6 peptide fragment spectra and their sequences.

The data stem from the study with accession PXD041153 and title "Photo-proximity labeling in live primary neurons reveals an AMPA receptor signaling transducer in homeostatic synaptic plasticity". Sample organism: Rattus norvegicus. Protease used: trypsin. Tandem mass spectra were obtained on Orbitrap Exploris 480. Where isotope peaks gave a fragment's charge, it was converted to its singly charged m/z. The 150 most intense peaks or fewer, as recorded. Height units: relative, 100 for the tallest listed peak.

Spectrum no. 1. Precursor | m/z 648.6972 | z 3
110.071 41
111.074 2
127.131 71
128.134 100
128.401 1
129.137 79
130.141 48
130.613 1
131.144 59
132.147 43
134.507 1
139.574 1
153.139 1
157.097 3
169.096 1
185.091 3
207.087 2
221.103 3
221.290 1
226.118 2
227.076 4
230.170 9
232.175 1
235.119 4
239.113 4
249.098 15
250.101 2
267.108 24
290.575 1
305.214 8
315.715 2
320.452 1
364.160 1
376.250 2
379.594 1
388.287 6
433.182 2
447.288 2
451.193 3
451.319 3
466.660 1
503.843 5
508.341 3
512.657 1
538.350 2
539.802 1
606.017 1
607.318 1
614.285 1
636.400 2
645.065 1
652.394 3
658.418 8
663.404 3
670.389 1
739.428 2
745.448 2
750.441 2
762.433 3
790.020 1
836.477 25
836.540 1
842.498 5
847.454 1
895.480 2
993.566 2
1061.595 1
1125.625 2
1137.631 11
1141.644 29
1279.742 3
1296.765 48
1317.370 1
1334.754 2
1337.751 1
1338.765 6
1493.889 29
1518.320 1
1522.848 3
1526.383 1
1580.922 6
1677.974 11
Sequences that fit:
1. (+42.01)-SHPSPAGK(+304.21)PSNSK(+304.21)	very high, 99%
Bonds covered: 9 of 12
Neutral mass: 1943.070 Da
Labelled peaks:
110.071	imm(H)
111.074	imm(H) 13C
127.131	reporter
128.134	reporter
129.137	reporter
130.141	reporter
131.144	reporter
132.147	reporter
157.097	int(PS-CO)
169.096	int(PA)
185.091	int(PS)
226.118	int(PAG)
235.119	int(HP)
239.113	a2
249.098	b2-H2O
250.101	b2-H2O 13C
267.108	b2
305.214	cleaved tag
364.160	b3
433.182	b4-H2O
451.193	b4
451.319	y1
538.350	y2
652.394	y3
658.418	int(PAGK(+304.21))
663.404	y7^2
739.428	y4
836.477	y5
842.498	int(PSPAGK(+304.21))
1493.889	y9
1580.922	y10
1677.974	y11

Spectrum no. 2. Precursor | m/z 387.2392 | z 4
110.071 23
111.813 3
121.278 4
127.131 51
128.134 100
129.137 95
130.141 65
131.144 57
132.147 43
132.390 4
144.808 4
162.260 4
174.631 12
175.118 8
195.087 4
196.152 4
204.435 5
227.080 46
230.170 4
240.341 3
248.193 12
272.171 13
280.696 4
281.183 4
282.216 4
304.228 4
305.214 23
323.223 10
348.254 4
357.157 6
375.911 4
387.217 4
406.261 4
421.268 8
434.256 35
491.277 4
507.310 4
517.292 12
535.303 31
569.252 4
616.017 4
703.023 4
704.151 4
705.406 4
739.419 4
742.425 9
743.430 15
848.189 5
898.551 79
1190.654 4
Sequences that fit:
1. (+304.21)-ETLGHK(+304.21)PR	very high, 99%
Bonds covered: 6 of 7
Species: Rattus norvegicus
Neutral mass: 1544.928 Da
Labelled peaks:
110.071	imm(H)
127.131	reporter
128.134	reporter
129.137	reporter
130.141	reporter
131.144	reporter
132.147	reporter
175.118	y1
195.087	int(GH)
272.171	y2
281.183	y4^3
305.214	cleaved tag
406.261	a1
421.268	y4^2
434.256	b1
507.310	a2
517.292	b2-H2O
535.303	b2
705.406	b4
898.551	y5

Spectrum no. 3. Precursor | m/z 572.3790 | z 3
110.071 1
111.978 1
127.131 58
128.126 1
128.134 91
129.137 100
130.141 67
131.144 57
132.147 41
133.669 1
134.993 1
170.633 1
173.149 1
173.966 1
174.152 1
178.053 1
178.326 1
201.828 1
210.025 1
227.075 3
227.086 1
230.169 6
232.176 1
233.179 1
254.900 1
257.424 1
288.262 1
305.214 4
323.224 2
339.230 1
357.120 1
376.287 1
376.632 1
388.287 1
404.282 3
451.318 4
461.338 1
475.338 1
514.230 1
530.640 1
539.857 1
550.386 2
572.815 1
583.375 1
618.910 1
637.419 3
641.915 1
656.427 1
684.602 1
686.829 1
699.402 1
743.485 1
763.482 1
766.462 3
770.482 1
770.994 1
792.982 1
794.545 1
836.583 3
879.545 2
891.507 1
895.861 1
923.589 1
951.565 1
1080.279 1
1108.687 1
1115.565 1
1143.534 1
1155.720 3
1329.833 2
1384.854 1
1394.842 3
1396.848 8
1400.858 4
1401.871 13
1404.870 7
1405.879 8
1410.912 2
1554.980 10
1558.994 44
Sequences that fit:
1. (+304.21)-VK(+304.21)IESVK(+304.21)	very high, 99%
Bonds covered: 6 of 6
Species: Rattus norvegicus
Neutral mass: 1714.115 Da
Labelled peaks:
127.131	reporter
128.126	reporter
128.134	reporter
129.137	reporter
130.141	reporter
131.144	reporter
132.147	reporter
305.214	cleaved tag
376.287	a1
404.282	b1
451.318	y1
475.338	b3^2
539.857	b4^2
550.386	y2
583.375	b5^2
637.419	y3
656.427	y6^2
766.462	y4
836.583	b2
879.545	y5

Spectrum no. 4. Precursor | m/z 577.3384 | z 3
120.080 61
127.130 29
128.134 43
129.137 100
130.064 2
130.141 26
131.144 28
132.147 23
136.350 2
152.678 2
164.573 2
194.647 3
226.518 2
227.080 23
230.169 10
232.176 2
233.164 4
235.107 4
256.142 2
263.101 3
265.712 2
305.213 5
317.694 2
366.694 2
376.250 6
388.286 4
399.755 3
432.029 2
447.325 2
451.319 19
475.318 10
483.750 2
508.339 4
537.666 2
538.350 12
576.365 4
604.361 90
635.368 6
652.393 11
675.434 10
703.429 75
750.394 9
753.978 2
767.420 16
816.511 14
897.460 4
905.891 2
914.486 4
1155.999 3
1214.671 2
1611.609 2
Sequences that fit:
1. (+304.21)-AVEVLFDNSK(+304.21)	very high, 99%
Bonds covered: 9 of 9
Species: Rattus norvegicus
Neutral mass: 1728.993 Da
Labelled peaks:
120.080	imm(F)
127.130	reporter
128.134	reporter
129.137	reporter
130.141	reporter
131.144	reporter
132.147	reporter
235.107	int(FD-CO)
263.101	int(FD)
305.213	cleaved tag
317.694	y3-H2O^2
376.250	b1
447.325	a2
451.319	y1
475.318	b2
538.350	y2
604.361	b3
635.368	y3-NH3
652.393	y3
675.434	a4
703.429	b4
750.394	y4-NH3
767.420	y4
816.511	b5
897.460	y5-NH3
914.486	y5

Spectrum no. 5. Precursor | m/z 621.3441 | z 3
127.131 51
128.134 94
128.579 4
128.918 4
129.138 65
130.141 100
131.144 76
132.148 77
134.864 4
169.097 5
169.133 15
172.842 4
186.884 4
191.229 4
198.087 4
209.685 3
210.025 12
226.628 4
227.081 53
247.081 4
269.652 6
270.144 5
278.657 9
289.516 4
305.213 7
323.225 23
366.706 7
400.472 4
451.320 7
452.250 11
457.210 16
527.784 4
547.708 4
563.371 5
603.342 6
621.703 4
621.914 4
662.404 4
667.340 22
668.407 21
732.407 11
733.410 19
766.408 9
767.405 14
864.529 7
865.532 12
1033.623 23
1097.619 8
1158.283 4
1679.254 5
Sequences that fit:
1. (+304.21)-M(+15.99)SQVPAPVPLM(+15.99)SLR	high, 90%
Bonds covered: 4 of 13
Neutral mass: 1861.010 Da
Labelled peaks:
127.131	reporter
128.134	reporter
129.138	reporter
130.141	reporter
131.144	reporter
132.148	reporter
305.213	cleaved tag
366.706	y6^2
452.250	b1
603.342	b3-CH4SO
667.340	b3
668.407	y6-CH4SO
732.407	y6
766.408	b4
864.529	y8-CH4SO

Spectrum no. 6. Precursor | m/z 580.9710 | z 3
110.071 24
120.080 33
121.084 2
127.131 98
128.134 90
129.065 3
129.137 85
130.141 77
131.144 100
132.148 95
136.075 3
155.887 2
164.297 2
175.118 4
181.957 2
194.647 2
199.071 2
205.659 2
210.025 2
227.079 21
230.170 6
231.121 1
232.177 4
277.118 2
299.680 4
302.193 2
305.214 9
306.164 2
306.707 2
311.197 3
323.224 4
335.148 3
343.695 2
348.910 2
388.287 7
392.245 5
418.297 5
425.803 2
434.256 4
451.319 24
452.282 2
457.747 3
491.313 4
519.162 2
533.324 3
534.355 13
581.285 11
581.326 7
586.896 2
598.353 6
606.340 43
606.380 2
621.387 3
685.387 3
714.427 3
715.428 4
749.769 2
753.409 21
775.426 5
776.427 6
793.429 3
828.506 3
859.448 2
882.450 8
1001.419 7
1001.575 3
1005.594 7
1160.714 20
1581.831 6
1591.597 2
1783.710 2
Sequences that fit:
1. (+304.21)-SVDFESSSM(+15.99)K(+304.21)	very high, 99%
Bonds covered: 8 of 9
Species: Rattus norvegicus
Neutral mass: 1739.891 Da
Labelled peaks:
120.080	imm(F)
121.084	imm(F) 13C
127.131	reporter
128.134	reporter
129.137	reporter
130.141	reporter
131.144	reporter
132.148	reporter
277.118	int(FE)
299.680	y2^2
305.214	cleaved tag
392.245	b1
451.319	y1
491.313	b2
534.355	y2-CH4SO
598.353	y2
606.340	b3
621.387	y3-CH4SO
685.387	y3
753.409	b4
859.448	y5
882.450	b5